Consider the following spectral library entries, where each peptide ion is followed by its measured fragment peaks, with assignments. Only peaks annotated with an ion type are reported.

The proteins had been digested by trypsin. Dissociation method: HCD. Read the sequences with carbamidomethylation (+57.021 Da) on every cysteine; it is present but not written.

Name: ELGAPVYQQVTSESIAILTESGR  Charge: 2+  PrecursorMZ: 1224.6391
```
169.134|502 int. PV-CO
197.129|313 int. PV
225.123|131 b2-H2O+
292.130|203 int. YQ
300.156|154 b3+
319.174|209 y3+
353.184|136 b4-H2O+
360.192|172 int. PVY
448.218|168 y4+
488.251|204 int. PVYQ
549.265|343 y5+
616.312|299 int. PVYQQ
662.347|766 y6+
715.374|216 int. PVYQQV
730.377|181 b7+
775.432|234 y7+
846.471|335 y8+
858.426|128 b8+
1039.541|173 y19++
1046.578|351 y10+
1175.645|154 y11+
1262.654|418 y12+
1363.712|999 y13+
1462.776|558 y14+
1573.786|156 y15-NH3+
1590.842|540 y15+
1701.872|219 y16-NH3+
1718.897|332 y16+
1881.964|445 y17+
2078.054|349 y19+
```
Probability correct: 0.99

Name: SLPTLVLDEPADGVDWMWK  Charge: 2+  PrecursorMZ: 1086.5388
```
159.092|264 W immonium
171.113|225 int. PT-CO
181.097|539 int. PT-H2O
199.108|636 int. PT
294.181|682 int. LPT-H2O
312.191|999 int. LPT
333.193|482 y2+
381.212|618 b4-H2O+
411.260|518 int. PTLV
464.229|240 y3+
494.299|400 b5-H2O+
524.348|250 int. PTLVL
593.361|367 b6-H2O+
650.312|801 y4+
765.336|275 y5+
921.417|350 y7+
922.424|388 y7+ isotope
1036.465|356 y8+
1204.546|987 y10+
1333.594|561 y11+
1448.621|882 y12+
1561.703|742 y13+
1660.779|523 y14+
```
Probability correct: 0.99

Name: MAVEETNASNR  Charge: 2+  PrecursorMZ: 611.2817
```
104.053|587 M immonium
143.118|148 int. AV-CO
171.113|108 int. AV
175.090|695 a2+
175.119|272 y1+
201.124|108 int. VE-CO
203.085|999 b2+
229.119|235 int. VE
289.164|96 y2+
302.154|218 b3+
376.193|130 y3+
447.234|159 y4+
561.274|230 y5+
662.324|537 y6+
791.368|503 y7+
902.390|112 y8-H2O+
920.403|842 y8+
1019.472|373 y9+
1090.507|191 y10+
```
Probability correct: 0.99

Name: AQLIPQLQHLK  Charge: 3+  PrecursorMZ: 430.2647
```
101.072|368 Q immonium
110.072|262 H immonium
129.103|311 y1-H2O+
130.087|218 y1-NH3+
147.113|322 y1+
183.077|432 b2-NH3+
200.103|779 b2+
260.197|145 y2+
313.187|218 b3+
379.208|146 int. LQH
397.256|220 y3+
432.259|999 y7++
604.318|215 int. PQLQH
638.399|334 y5+
717.406|145 int. PQLQHL
863.510|571 y7+
```
Probability correct: 0.99

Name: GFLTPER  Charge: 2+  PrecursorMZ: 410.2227
```
70.066|288 P immonium
74.061|33 T immonium
84.045|42 E-H2O immonium
86.097|999 L/I immonium
120.081|683 F immonium
175.119|265 y1+
177.103|902 a2+
187.144|97 int. LT-CO
205.097|249 b2+
209.092|38 int. PE-H2O
215.139|89 int. LT
227.103|34 int. PE
299.171|34 y5-H2O++
318.181|33 b3+
384.188|87 y3-NH3+
401.215|436 y3+
502.262|338 y4+
597.336|95 y5-H2O+
615.347|355 y5+
```
Probability correct: 0.95

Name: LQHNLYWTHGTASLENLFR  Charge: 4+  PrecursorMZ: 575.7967
```
158.093|119 y1-NH3+
159.092|132 W immonium
175.119|462 y1+
242.150|134 b2+
252.109|140 int. HN
305.161|173 y2-NH3+
322.188|586 y2+
379.209|190 b3+
435.272|353 y3+
493.252|143 b4+
532.289|182 y4-NH3+
549.316|999 y4+
660.346|194 y5-H2O+
661.334|354 y5-NH3+
676.329|184 b11++
678.357|533 y5+
711.851|130 b12++
746.361|332 b13-H2O++
746.860|332 b13-NH3++
755.368|148 b13++
755.867|186 b13++ isotope
```
Probability correct: 0.99